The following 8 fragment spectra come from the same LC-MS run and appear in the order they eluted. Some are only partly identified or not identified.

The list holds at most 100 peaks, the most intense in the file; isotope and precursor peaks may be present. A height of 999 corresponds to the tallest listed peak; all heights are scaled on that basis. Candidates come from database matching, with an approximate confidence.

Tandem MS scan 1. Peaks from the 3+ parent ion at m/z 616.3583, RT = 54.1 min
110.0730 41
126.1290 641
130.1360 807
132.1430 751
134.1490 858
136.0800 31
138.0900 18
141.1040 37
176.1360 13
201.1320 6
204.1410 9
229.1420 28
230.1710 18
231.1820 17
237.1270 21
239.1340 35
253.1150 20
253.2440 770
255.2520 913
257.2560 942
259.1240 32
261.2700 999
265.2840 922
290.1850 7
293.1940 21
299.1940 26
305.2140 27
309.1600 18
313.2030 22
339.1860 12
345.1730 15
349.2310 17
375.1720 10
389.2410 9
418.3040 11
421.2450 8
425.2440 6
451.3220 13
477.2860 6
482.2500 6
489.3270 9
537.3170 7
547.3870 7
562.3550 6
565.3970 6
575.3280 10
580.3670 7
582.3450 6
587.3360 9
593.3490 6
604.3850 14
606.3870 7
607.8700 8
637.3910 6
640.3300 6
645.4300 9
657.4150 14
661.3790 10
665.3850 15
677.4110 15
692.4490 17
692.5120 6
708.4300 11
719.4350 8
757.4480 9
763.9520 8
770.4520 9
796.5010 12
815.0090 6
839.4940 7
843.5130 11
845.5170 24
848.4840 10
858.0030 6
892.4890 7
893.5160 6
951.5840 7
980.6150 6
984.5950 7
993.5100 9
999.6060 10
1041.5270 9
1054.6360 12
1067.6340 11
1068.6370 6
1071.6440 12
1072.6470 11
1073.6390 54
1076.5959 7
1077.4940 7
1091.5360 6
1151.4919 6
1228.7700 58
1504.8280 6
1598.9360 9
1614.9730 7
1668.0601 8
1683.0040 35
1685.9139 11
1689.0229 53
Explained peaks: no ion series assigned
Top hit: no peptide assigned

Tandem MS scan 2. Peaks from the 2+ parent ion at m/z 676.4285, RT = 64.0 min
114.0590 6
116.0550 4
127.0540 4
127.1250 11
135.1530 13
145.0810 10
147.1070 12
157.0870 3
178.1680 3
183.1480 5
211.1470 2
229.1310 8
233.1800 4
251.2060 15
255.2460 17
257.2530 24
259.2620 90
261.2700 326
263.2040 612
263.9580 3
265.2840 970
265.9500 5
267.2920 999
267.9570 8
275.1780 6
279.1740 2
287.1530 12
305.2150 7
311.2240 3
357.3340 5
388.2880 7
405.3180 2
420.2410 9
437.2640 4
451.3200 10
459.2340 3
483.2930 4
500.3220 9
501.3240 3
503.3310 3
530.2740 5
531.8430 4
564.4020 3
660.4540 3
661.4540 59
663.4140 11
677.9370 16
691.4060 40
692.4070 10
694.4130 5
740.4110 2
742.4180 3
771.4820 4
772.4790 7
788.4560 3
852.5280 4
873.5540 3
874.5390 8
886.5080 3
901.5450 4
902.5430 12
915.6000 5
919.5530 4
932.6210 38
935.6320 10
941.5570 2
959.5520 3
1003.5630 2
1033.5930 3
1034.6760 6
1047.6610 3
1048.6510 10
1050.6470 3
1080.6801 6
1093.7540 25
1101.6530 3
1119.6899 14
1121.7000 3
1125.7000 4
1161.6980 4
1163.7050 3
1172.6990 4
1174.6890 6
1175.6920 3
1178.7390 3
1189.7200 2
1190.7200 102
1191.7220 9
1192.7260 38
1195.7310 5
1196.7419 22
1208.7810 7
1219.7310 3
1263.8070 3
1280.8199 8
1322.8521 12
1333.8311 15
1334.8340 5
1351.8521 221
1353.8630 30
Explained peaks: no ion series assigned
Top hit: unassigned

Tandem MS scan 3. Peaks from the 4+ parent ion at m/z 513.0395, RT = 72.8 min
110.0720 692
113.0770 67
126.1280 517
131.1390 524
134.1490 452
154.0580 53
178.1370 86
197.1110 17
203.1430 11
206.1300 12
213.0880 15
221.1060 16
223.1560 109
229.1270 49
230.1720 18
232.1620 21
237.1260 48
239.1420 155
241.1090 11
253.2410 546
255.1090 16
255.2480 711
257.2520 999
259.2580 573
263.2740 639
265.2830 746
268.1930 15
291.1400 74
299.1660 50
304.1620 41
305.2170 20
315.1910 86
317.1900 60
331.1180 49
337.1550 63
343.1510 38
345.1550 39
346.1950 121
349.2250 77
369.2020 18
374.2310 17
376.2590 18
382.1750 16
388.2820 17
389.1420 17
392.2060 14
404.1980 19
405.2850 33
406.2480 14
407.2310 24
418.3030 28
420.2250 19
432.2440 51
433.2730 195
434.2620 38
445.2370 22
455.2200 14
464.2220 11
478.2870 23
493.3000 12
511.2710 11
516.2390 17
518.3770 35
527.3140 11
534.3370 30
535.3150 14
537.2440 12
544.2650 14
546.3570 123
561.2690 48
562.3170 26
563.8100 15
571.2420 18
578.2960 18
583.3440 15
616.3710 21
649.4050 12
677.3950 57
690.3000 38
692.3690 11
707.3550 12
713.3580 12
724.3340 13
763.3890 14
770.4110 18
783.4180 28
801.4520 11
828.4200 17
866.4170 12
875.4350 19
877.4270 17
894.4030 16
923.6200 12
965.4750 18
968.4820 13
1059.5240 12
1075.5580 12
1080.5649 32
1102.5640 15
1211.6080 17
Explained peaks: y2 +ER (304.16), y4 +EQ (561.27), y5 +E (690.30), b1 +[TMTpro]-Q (433.27), b2 +L (546.36), b3 +M (677.40), a1 (405.29), a3 (649.41), imm(H) (110.07), cleaved tag (305.22), tag reporter (126.13), tag reporter (131.14), tag reporter (134.15)
Top hit: [TMTpro]-QLMHLK[TMTpro]EEQER, probability 0.50

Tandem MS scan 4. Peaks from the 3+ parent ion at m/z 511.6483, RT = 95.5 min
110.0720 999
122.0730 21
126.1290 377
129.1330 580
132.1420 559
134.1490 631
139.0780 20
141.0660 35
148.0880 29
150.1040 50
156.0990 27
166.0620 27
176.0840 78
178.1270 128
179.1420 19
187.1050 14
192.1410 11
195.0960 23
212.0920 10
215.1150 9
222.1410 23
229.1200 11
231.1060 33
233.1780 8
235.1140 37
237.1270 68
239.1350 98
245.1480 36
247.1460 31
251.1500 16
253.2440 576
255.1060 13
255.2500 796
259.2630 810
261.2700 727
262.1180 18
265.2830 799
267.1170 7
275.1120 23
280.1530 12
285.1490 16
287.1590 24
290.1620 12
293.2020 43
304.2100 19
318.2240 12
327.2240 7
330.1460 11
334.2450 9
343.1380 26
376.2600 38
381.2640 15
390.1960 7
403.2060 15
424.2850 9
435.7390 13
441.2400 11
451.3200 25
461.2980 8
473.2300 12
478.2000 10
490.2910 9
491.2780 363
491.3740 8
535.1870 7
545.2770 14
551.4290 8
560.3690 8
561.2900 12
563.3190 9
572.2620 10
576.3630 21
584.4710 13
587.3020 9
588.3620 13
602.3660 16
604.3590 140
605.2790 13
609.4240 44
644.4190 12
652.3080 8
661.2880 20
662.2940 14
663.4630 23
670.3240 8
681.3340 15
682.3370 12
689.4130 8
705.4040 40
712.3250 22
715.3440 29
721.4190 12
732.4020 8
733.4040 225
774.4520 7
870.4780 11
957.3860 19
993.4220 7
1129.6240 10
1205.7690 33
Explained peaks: y1 +K[TMTpro] (451.32), y3 +LV (663.46), b2 +[TMTpro]-AD (491.28), b3 +L (604.36), b4 +E (733.40), b5 +H (870.48), b5^2 (435.74), a3 (576.36), imm(H) (110.07), tag reporter (126.13), tag reporter (129.13), tag reporter (132.14), tag reporter (134.15)
Top hit: [TMTpro]-ADLEHLVK[TMTpro], probability 0.30

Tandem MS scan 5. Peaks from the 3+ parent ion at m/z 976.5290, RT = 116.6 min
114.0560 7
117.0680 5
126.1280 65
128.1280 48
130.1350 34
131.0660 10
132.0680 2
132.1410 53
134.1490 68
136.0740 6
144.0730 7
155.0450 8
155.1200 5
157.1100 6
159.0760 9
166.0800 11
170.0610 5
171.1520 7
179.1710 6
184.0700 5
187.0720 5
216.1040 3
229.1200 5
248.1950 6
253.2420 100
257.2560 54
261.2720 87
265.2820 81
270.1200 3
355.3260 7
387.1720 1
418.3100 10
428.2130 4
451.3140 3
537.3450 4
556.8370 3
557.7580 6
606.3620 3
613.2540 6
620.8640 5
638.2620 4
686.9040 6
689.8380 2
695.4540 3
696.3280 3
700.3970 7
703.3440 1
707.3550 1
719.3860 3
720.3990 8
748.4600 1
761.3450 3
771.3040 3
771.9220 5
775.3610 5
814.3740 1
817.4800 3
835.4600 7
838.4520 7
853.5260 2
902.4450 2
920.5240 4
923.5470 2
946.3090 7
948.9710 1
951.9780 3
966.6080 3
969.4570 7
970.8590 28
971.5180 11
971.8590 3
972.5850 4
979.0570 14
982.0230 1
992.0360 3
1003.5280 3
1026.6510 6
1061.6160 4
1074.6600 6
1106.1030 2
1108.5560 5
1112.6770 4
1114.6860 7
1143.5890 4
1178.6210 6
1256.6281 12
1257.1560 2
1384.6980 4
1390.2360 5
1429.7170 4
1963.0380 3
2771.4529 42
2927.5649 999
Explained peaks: no ion series assigned
Top hit: no peptide assigned

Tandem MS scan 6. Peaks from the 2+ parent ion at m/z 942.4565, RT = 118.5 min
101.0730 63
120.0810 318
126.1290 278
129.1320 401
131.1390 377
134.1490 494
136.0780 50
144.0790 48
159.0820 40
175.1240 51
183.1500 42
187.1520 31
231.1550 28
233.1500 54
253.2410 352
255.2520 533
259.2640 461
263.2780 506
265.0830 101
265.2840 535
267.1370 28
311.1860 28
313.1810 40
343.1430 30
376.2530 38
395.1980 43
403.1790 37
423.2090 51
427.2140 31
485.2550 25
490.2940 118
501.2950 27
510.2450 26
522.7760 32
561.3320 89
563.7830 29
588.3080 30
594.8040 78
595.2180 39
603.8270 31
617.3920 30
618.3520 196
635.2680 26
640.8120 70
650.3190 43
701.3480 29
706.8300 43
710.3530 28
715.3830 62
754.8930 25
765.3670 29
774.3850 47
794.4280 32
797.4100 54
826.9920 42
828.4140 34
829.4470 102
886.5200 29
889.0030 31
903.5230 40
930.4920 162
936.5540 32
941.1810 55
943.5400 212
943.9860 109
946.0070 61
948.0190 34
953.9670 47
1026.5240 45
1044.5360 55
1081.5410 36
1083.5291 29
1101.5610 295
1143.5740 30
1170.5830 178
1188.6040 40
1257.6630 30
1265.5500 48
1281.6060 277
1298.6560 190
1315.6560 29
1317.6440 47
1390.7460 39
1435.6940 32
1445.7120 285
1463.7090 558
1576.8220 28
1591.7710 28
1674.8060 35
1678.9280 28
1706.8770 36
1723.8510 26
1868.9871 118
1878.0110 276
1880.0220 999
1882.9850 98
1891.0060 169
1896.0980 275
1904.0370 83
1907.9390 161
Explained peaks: no ion series assigned
Top hit: no peptide assigned

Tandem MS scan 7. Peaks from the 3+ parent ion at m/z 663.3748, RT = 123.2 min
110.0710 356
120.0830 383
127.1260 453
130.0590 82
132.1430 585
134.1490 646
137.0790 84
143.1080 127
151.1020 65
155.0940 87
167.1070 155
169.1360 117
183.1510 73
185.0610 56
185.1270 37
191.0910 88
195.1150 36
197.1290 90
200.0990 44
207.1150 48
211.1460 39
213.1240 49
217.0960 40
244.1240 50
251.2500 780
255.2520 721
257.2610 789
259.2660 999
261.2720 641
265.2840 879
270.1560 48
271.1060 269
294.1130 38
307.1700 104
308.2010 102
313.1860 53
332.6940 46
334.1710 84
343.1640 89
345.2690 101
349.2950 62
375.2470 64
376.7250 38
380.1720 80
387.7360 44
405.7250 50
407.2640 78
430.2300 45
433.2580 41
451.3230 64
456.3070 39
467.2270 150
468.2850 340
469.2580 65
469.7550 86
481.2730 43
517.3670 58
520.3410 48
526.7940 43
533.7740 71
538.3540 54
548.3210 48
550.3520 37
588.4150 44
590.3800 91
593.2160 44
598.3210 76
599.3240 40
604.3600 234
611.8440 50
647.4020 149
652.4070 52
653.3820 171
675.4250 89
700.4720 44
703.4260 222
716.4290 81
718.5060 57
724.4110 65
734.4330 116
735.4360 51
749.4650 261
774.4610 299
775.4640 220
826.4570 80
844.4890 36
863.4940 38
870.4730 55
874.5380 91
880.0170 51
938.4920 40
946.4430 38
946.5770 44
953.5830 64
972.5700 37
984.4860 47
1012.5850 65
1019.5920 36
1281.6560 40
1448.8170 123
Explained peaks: y1 +K[TMTpro] (451.32), y2 +S (538.35), y3 +D (653.38), y4 +A (724.41), b1 +[TMTpro]-Y (468.29), b5 (874.54), y2-H2O (520.34), y6-H2O (938.49), y6-H2O^2 (469.76), y9-H2O^2 (598.32), tag reporter (127.13), tag reporter (132.14), tag reporter (134.15)
Top hit: [TMTpro]-YPPIVASMTADSK[TMTpro], probability 0.55

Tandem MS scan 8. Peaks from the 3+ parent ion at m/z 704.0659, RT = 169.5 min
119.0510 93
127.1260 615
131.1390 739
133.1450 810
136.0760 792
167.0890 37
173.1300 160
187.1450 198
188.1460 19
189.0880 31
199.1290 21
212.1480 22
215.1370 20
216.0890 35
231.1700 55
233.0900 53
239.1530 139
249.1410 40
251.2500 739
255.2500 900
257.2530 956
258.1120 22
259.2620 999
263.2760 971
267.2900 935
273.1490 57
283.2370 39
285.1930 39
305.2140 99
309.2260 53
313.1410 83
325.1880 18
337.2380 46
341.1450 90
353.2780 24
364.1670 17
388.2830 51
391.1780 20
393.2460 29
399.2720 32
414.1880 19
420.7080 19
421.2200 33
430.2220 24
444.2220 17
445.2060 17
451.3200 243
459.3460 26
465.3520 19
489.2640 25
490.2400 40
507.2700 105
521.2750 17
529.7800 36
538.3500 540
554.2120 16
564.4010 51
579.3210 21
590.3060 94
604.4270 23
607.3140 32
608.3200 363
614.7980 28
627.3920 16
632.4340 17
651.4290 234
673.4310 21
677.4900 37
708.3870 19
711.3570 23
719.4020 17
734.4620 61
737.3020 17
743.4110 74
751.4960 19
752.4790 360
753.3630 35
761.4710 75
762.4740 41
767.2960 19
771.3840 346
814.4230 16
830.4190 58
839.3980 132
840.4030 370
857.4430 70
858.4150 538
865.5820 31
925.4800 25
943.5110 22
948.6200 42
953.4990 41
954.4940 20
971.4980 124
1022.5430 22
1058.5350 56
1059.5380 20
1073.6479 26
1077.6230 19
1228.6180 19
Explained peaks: no ion series assigned
Top hit: no peptide assigned

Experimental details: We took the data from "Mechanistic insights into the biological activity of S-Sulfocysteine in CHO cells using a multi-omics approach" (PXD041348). The specimen is from Cricetulus griseus. Conditions of this sample: run type: fraction series; strain: CHO-K1 GS; material: cells; extract: tryptic peptides, high pH reversed-phase fraction; fraction: fraction 3. Proteolytic enzyme: trypsin. The spectra were recorded on timsTOF Pro.